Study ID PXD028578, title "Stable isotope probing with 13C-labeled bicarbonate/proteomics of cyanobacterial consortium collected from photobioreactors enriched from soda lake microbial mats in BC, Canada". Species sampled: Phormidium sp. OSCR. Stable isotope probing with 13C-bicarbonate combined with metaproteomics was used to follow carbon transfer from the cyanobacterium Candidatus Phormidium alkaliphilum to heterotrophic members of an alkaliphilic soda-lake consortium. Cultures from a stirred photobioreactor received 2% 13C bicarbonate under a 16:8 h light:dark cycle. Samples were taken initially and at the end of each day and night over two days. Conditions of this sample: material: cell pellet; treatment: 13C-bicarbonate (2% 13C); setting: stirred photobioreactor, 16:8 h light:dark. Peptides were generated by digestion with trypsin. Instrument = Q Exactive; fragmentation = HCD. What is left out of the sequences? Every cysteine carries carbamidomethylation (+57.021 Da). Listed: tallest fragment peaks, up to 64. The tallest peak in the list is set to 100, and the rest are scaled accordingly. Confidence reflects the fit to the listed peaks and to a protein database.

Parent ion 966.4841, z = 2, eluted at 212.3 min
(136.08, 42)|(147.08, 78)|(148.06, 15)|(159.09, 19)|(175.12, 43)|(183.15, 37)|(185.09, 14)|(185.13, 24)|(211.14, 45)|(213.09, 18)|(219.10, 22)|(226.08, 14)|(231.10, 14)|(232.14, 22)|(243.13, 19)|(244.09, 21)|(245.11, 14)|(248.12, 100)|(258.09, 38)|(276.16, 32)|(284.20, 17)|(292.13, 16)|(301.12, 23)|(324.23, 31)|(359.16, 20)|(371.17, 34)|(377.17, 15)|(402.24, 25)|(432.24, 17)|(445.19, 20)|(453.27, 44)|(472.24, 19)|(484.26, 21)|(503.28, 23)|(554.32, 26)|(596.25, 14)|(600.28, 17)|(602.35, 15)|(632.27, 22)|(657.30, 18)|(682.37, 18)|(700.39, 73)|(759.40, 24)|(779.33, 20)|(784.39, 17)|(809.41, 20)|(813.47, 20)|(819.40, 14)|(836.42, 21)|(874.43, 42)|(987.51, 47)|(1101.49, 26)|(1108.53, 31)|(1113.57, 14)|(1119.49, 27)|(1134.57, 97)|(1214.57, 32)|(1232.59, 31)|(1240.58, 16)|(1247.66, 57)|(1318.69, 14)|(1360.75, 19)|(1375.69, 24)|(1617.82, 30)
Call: ENAPCIIFIDEIDAVGR, 0.75; alternatively ENAPCLIFIDEIDAVGR, 0.25
The I/L forms fit the peaks equally well.
Peak annotations under the best match: 1134.57 y10; 1247.66 y11; 987.51 y9; 175.12 y1; 874.43 y8; 371.17 int(PCI); 1617.82 y14; 402.24 y4; 759.40 y7; 232.14 y2; 836.42 y15-NH3 2+; 244.09 b2; 484.26 int(PCII); 809.41 y14 2+; 1360.75 y12; 226.08 b2-H2O